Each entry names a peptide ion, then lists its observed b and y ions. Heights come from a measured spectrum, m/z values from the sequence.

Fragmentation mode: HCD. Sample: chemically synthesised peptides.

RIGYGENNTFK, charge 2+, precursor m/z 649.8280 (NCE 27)
147.113 69 y1
294.181 70 y2
395.229 17 y3
395.696 5 b7^2+
452.717 14 b8^2+
490.277 9 b4
503.241 50 b9^2+
509.272 7 y4
547.299 9 b5
576.775 6 b10^2+
623.315 24 y5
676.341 34 b6
790.384 24 b7
809.379 8 y7
904.427 42 b8
1005.475 100 b9
1029.464 11 y9
1142.548 15 y10
1152.543 94 b10

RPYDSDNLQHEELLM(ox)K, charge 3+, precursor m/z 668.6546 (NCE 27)
147.113 22 y1
294.148 33 y2
458.234 44 y7^2+
481.222 11 b8^2+
532.251 22 b4
613.781 33 b10^2+
635.827 33 y10^2+
649.359 11 y5
678.302 33 b11^2+
734.310 56 b6
736.856 22 y12^2+
742.824 67 b12^2+
778.401 33 y6
799.366 100 b13^2+
848.353 56 b7
855.908 56 b14^2+
915.460 44 y7
929.425 33 b15^2+
961.437 33 b8
1089.496 33 b9

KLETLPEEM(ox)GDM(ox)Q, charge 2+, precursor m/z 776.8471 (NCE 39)
147.076 43 y1
242.186 37 b2
294.112 59 y2
371.229 48 b3
409.139 5 y3
466.160 6 y4
472.277 26 b4
585.361 100 b5
613.196 4 y5
682.413 2 b6
811.456 13 b7
940.499 14 b8
968.334 11 y8
1259.582 4 b11

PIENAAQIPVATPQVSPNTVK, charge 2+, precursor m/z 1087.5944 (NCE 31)
211.144 9 b2
340.187 19 b3
347.229 2 y3
454.230 19 b4
525.267 27 b5
558.325 24 y5
596.304 21 b6
645.357 23 y6
724.362 47 b7
744.425 5 y7
837.446 37 b8
934.499 2 b9
969.536 40 y9
1070.584 12 y10
1104.605 2 b11
1141.621 10 y11
1205.652 1 b12
1240.690 1 y12
1337.742 100 y13
1450.826 9 y14
1578.885 3 y15
1649.922 3 y16

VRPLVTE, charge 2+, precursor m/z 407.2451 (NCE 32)
148.060 93 y1
249.108 76 y2
256.177 33 b2
466.314 82 b4
565.382 100 b5
666.430 18 b6

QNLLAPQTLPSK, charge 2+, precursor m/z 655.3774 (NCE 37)
147.113 12 y1
234.145 20 y2
243.109 46 b2
331.198 100 y3
356.193 34 b3
385.724 10 y7^2+
444.282 18 y4
469.277 3 b4
540.314 2 b5
545.329 15 y5
673.388 4 y6
770.441 69 y7
841.478 30 y8
954.562 14 y9
1067.646 5 y10